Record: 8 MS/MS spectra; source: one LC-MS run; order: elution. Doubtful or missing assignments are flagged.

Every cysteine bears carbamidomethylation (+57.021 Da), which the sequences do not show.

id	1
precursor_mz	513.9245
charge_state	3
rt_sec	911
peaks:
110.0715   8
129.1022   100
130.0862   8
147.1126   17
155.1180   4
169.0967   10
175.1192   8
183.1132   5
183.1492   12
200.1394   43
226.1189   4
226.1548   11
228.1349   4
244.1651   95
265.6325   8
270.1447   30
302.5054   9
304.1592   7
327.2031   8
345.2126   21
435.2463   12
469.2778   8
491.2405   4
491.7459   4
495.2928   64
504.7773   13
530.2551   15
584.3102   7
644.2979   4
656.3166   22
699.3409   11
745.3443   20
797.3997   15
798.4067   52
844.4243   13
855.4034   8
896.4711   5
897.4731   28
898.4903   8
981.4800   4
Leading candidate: NLSDKHVTNPEER as its M+1 isotope (0.99)
PTMs: none | Theoretical neutral mass: 1537.7485 Da | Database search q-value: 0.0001
Annotated peaks: 110.0715 imm(H), 175.1192 y1, 200.1394 a2, 228.1349 b2, 265.6325 y4++, 304.1592 y2, 491.2405 y8++, 491.7459 y8++ M+1, 530.2551 y4, 644.2979 y5, 656.3166 y11++, 745.3443 y6, 844.4243 y7, 981.4800 y8

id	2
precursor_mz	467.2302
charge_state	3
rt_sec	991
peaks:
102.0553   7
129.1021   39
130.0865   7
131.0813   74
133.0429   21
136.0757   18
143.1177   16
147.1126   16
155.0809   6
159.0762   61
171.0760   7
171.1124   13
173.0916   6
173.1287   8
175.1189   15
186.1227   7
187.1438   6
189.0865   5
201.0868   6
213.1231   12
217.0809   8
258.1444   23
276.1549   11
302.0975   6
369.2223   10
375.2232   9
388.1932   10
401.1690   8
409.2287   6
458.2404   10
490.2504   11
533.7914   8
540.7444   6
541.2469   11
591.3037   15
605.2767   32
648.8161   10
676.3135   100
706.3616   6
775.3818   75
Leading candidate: TDDENRQGIPPR as its M+2 isotope (0.80)
Annotated peaks: 102.0553 imm(E), 175.1189 y1, 189.0865 a2, 217.0809 b2, 369.2223 y3, 533.7914 y9++, 591.3037 y10++, 648.8161 y11++

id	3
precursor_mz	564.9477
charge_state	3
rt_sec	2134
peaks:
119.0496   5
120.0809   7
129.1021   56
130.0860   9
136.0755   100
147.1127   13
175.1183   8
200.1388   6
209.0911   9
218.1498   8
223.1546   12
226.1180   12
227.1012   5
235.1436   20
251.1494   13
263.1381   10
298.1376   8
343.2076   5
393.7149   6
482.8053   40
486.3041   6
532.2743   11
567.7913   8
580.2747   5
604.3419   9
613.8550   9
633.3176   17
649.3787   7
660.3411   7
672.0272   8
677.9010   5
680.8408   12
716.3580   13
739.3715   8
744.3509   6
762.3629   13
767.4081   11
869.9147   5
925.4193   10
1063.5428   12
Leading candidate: AKIGAYYYETNAEAK as its M+1 isotope (0.99)
PTMs: none | Theoretical neutral mass: 1690.8203 Da | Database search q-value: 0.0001
Annotated peaks: 129.1021 y1-H2O, 130.0860 y1-NH3, 136.0755 imm(Y), 147.1127 y1, 200.1388 b2, 218.1498 y2, 532.2743 y5, 604.3419 b6, 633.3176 y6, 744.3509 y7-H2O, 762.3629 y7, 767.4081 b7, 925.4193 y8

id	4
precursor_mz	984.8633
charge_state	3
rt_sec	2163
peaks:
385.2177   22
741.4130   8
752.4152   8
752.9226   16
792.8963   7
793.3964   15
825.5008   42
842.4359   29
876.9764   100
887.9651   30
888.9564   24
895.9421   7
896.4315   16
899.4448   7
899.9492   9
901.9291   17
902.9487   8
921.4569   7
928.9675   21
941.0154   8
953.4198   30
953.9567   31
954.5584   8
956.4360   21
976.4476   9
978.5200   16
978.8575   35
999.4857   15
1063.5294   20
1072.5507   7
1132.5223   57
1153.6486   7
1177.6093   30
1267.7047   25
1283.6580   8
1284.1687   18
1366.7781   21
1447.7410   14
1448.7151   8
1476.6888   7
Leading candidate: RLDHKQYEYTIHVNAEKPVQGAVVR as its M+2 isotope (0.90)
PTMs: none | Theoretical neutral mass: 2949.5573 Da | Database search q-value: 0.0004
Annotated peaks: 385.2177 b3, 752.4152 y14++, 752.9226 y14++ M+1, 792.8963 b12++, 793.3964 b12++ M+1, 825.5008 y8, 842.4359 b13++, 899.4448 b14++, 899.9492 b14++ M+1, 941.0154 y17++, 978.5200 p-NH3+++, 978.8575 p-NH3+++ M+1, 999.4857 b16++, 1063.5294 b17++, 1153.6486 y11, 1267.7047 y12, 1283.6580 y22++, 1284.1687 y22++ M+1, 1366.7781 y13, 1447.7410 b11

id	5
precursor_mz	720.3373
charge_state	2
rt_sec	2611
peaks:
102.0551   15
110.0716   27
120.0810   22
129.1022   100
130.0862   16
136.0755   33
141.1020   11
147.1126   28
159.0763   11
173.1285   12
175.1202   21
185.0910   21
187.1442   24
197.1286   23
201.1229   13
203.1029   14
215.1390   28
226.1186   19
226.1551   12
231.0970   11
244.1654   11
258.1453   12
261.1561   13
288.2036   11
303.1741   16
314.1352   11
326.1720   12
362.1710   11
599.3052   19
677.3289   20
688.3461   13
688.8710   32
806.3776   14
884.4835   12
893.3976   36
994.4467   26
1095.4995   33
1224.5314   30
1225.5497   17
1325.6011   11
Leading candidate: ITETTSEMEELR as its M+1 isotope (0.99)
PTMs: none | Theoretical neutral mass: 1437.6657 Da | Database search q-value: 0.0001
Annotated peaks: 102.0551 imm(E), 175.1202 y1, 187.1442 a2, 197.1286 b2-H2O, 215.1390 b2, 288.2036 y2, 326.1720 b3-H2O, 677.3289 y5, 806.3776 y6, 893.3976 b8, 994.4467 y8, 1095.4995 y9, 1224.5314 y10, 1325.6011 y11

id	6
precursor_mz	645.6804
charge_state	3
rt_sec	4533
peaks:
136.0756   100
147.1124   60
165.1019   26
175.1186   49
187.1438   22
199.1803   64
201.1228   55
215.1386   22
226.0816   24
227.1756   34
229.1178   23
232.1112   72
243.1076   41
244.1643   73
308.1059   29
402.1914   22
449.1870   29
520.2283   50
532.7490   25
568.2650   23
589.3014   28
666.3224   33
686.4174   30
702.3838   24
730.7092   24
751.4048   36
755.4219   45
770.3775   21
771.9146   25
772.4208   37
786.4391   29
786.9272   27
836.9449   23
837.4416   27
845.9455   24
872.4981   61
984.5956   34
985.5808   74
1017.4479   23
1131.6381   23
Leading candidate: HTEAVQHFNALLADLVR as its M+1 isotope (0.90)
PTMs: none | Theoretical neutral mass: 1933.0170 Da | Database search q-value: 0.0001
Annotated peaks: 175.1186 y1, 402.1914 b7++, 532.7490 b9++, 568.2650 b10++, 666.3224 b6, 686.4174 y6, 984.5956 y9, 1131.6381 y10

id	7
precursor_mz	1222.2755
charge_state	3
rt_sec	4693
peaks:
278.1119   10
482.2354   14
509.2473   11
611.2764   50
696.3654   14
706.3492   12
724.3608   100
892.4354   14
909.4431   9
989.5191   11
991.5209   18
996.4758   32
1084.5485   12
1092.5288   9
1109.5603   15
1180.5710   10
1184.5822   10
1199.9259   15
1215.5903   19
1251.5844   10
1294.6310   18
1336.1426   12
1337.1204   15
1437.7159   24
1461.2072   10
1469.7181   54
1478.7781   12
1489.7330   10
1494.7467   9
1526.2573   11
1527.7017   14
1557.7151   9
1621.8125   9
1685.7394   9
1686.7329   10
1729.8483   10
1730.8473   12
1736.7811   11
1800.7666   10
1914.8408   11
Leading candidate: LSSGHEIPAVGLGTSTIKLDEM[+15.9949]DNAISSALENGYR as its M+3 isotope (0.90)
PTMs: oxidation on M22 | Theoretical neutral mass: 3660.7941 Da | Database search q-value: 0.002
Annotated peaks: 482.2354 b5, 509.2473 y4, 611.2764 b6, 696.3654 a7, 706.3492 b7-H2O, 724.3608 b7, 892.4354 b9, 909.4431 y8, 991.5209 b10, 996.4758 y9, 1092.5288 y10-NH3, 1109.5603 y10, 1184.5822 b23++, 1215.5903 p-NH3+++, 1294.6310 y12, 1336.1426 y25++, 1437.7159 y28-CH4SO++, 1461.2072 y28-NH3++, 1469.7181 y28++, 1526.2573 y29++, 1685.7394 y15, 1686.7329 y15 M+1, 1800.7666 y16

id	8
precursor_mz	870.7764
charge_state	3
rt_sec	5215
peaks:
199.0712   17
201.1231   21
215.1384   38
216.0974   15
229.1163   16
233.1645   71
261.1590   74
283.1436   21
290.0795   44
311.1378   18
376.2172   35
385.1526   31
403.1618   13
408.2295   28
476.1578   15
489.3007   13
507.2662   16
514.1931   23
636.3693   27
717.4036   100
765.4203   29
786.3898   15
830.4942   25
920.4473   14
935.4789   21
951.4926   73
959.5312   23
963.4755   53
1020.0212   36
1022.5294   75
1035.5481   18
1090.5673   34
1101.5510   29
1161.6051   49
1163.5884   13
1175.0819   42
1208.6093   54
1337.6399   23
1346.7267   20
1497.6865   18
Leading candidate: LFFYISSFEEGKAMELPIFGQR as its M+1 isotope (0.99)
PTMs: none | Theoretical neutral mass: 2608.3036 Da | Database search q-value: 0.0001
Annotated peaks: 201.1231 internal IS, 233.1645 a2, 261.1590 b2, 283.1436 internal FY-CO, 311.1378 internal FY, 408.2295 b3, 507.2662 y4, 717.4036 y6, 830.4942 y7, 959.5312 y8, 963.4755 y17++, 1020.0212 y18++, 1090.5673 y9, 1101.5510 y19++, 1161.6051 y10, 1175.0819 y20++, 1346.7267 y12

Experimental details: Species of origin: Nasonia vitripennis. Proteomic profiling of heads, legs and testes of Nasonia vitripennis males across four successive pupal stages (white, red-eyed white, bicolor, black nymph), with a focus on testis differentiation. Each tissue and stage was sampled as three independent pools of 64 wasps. The protein sample was treated with trypsin for digestion. The spectra were recorded on Q Exactive HF.